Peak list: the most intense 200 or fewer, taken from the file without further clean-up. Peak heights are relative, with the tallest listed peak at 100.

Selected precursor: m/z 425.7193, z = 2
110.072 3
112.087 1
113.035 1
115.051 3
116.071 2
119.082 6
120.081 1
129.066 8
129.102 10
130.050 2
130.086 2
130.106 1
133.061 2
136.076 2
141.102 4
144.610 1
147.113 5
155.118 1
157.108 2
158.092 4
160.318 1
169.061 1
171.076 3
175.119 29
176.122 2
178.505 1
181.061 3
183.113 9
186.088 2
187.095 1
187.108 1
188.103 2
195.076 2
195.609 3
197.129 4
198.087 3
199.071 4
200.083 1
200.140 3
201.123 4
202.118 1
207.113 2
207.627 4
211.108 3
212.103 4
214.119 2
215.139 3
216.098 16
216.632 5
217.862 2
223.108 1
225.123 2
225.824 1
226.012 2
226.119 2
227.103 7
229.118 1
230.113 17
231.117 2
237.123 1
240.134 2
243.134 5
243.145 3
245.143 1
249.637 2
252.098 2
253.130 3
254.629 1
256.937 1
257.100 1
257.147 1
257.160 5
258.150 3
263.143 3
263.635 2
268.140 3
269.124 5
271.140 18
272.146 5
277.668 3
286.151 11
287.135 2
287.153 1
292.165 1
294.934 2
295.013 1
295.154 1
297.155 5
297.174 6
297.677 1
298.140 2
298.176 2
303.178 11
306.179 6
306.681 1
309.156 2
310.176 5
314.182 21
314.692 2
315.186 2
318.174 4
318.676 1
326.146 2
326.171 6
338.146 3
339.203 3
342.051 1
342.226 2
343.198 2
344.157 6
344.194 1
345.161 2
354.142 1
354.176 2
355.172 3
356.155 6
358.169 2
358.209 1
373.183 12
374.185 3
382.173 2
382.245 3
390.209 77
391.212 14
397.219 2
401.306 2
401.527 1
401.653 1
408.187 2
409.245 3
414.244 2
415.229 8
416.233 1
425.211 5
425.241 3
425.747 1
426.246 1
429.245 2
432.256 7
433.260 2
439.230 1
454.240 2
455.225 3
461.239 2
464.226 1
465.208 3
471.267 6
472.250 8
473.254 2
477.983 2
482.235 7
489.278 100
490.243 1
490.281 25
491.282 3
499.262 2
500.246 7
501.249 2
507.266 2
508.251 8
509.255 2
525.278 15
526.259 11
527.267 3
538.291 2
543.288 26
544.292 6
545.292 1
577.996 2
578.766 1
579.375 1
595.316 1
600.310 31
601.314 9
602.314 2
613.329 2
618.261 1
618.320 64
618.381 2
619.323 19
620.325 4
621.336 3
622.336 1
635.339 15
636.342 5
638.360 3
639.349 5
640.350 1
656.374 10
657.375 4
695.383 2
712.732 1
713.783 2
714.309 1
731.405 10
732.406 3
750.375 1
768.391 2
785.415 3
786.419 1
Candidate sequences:
* TNPEVYK | 85%
PTMs: none; Chemical formula: C38H59N9O13; Calculated monoisotopic mass: 849.4232 Da; Precursor error: +1.0 ppm; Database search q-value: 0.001; From protein: Delta(24(24(1)))-sterol reductase (ERG4, A0A6M9QAV7); Protein's organism: Phaffia rhodozyma; Precursor neutral mass: 849.424 Da; Order taken from the database: T1-N2
Labelled peaks: 129.10 is y1-18; 130.09 is y1-17; 130.11 is y1-18 13C; 136.08 is Imm-Y; 147.11 is y1; 188.10 is a2; 198.09 is b2-18; 199.07 is b2-17; 216.10 is b2; 292.17 is y2-18; 310.18 is y2; 318.17 is y5^2; 318.68 is y5^2 13C; 409.25 is y3; 538.29 is y4; 635.34 is y5; 636.34 is y5 13C

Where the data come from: Species of origin: Phaffia rhodozyma. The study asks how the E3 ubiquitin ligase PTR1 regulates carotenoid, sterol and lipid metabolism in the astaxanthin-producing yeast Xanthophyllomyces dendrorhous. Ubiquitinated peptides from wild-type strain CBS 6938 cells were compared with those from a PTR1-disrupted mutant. Sample conditions: strain: CBS 6938; genotype: wild type; material: cells; time: 12 h culture; extract: K-ε-GG ubiquitin remnant peptide enrichment. Proteins were cut into peptides with trypsin. Data were collected with HCD fragmentation on Q Exactive HF-X.